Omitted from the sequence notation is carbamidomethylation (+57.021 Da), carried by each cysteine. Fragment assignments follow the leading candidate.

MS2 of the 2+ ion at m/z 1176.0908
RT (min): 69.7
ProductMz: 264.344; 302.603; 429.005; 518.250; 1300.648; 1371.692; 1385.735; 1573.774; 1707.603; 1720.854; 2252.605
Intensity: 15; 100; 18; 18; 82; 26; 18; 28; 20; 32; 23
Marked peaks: 518.25 (b5), 1300.65 (y13), 1371.69 (y14), 1573.77 (y16), 1720.85 (y17)
Assignment: ISSETIFTTAPDTDSAGLVGVNR (confidence 60%)

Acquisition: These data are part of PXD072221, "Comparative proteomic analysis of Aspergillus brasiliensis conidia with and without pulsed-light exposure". The sample material stems from Aspergillus brasiliensis CBS 101740. Sample conditions: strain: CBS 101740; material: conidia; treatment: untreated control; dose: 0 J/cm2. Proteins were subjected to digestion with trypsin. For these measurements the instrument was Q Exactive HF.